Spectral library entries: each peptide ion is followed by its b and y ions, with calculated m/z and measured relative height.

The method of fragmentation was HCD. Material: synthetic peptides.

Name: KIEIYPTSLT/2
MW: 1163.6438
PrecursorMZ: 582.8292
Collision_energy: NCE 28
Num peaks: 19
120.07 68 y1
233.15 41 y2
242.19 8 b2
320.18 6 y3
324.19 1 b5 2+
371.23 17 b3
372.72 8 b6 2+
421.23 3 y4
423.24 5 b7 2+
466.76 3 b8 2+
484.31 40 b4
518.28 57 y5
523.30 2 b9 2+
647.38 93 b5
681.35 24 y6
744.43 3 b6
845.48 22 b7
932.51 100 b8
1045.59 28 b9

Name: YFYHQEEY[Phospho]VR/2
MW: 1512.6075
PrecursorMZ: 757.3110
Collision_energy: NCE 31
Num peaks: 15
175.12 19 y1
274.19 4 y2
311.14 32 b2
474.20 3 b3
517.22 5 y3
520.71 100 y7 2+
602.25 63 y8 2+
611.26 11 b4
646.26 11 y4
675.78 28 y9 2+
775.30 22 y5
868.36 4 b6
903.36 10 y6
1040.42 50 y7
1203.48 27 y8

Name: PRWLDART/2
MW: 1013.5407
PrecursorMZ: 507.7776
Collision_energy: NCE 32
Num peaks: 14
120.07 8 y1
254.16 9 b2
276.17 2 y2
334.68 1 b5 2+
347.20 94 y3
440.24 3 b3
448.25 9 b7 2+
459.25 1 y7 2+
462.23 3 y4
553.32 3 b4
575.31 4 y5
668.35 100 b5
739.39 7 b6
761.39 13 y6

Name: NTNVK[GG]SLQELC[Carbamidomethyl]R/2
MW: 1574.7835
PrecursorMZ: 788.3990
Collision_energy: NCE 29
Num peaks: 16
175.12 14 y1
216.10 32 b2
330.14 15 b3
335.15 18 y2
429.21 18 b4
448.23 19 y3
574.30 14 y8 2+
577.28 19 y4
623.83 17 y9 2+
680.85 19 y10 2+
705.33 17 y5
731.38 31 y11 2+
818.42 13 y6
905.45 100 y7
1147.59 57 y8
1246.66 25 y9